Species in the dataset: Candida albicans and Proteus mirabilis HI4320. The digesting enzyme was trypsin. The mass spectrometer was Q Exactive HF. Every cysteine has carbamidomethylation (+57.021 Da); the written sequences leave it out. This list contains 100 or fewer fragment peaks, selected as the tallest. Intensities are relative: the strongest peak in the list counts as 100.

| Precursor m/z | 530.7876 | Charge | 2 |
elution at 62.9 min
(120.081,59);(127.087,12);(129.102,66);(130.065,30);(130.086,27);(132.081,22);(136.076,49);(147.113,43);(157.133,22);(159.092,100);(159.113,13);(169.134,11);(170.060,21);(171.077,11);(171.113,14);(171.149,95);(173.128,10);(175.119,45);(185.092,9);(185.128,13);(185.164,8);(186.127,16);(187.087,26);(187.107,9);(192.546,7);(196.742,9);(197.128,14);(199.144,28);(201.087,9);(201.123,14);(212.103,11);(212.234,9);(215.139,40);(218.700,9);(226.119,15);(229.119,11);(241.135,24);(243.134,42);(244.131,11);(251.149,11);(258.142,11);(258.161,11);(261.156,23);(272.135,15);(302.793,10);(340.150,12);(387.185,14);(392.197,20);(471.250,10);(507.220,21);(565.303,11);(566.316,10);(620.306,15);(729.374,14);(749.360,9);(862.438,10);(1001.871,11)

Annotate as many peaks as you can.
129.102: y1-H2O
130.086: y1-NH3
147.113: y1
171.149: a2
199.144: b2
244.131: y2-NH3
261.156: y2
392.197: y3
507.220: y4
620.306: y5
749.360: y6
862.438: y7

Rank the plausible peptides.
  VVLEIDMNK, 0.99

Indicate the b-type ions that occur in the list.
b2.

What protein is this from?
Probable zinc-binding dehydrogenase (PMI1208, B4ETT8, Proteus mirabilis), residues 330 to 338.

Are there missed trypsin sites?
No.

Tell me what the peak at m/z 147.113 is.
m/z 147.113 corresponds to y1, i.e. the last residue (K), charge 1+.